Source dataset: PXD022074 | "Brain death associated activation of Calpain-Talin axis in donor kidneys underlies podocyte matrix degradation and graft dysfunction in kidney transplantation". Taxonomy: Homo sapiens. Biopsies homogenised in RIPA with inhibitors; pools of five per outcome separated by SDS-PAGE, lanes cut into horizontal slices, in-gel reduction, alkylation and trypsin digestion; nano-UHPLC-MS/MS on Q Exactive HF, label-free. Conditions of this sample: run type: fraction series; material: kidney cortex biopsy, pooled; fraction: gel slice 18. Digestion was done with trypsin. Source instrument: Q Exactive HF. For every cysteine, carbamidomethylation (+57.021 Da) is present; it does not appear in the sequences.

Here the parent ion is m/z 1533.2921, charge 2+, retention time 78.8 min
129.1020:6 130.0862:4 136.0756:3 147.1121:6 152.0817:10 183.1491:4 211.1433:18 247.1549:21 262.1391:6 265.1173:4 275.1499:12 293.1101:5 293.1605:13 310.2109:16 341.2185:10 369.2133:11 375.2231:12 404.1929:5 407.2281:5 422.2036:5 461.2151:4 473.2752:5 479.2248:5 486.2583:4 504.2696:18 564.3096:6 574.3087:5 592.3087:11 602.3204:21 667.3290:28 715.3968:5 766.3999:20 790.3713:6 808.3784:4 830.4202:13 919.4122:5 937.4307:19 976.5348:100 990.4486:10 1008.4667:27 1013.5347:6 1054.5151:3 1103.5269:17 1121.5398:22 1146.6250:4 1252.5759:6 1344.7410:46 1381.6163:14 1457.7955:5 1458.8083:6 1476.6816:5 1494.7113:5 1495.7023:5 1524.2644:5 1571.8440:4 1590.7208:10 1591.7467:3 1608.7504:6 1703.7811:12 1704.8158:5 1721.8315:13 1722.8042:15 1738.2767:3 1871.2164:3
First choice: [Acetyl]-HLEGLSEEAIMELNLPTGIPIVYELDK
How sure: favoured
Marked peaks: y1-H2O+ (129.1020), y1-NH3+ (130.0862), immonium Y (136.0756), y1+ (147.1121), a1+ (152.0817), int(LP-CO) (183.1491), int(LP) (211.1433), y2+ (262.1391), int(YE-CO) (265.1173), b2-H2O+ (275.1499), int(YE) (293.1101), b2+ (293.1605), int(PIV) (310.2109), int(LNL) (341.2185), int(LPTG) (369.2133), y3+ (375.2231), b3-H2O+ (404.1929), b3+ (422.2036), b4-H2O+ (461.2151), int(PIVY) (473.2752), b4+ (479.2248), y4-H2O+ (486.2583), y4+ (504.2696), a5+ (564.3096), b5+ (592.3087), int(PIVYE) (602.3204), y5+ (667.3290), int(PIVYEL) (715.3968), y6+ (766.3999), b7-H2O+ (790.3713), b7+ (808.3784), b8-H2O+ (919.4122), b8+ (937.4307), y8+ (976.5348), b9-H2O+ (990.4486), b9+ (1008.4667), b10-H2O+ (1103.5269), b10+ (1121.5398), y10+ (1146.6250), b11+ (1252.5759), y12+ (1344.7410), b12+ (1381.6163), b13-H2O+ (1476.6816), b13+ (1494.7113), b13+ isotope (1495.7023), prec-H2O++ (1524.2644), y14+ (1571.8440), b14-H2O+ (1590.7208), b14-NH3+ (1591.7467), b14+ (1608.7504), b15-NH3+ (1704.8158), b15+ (1721.8315)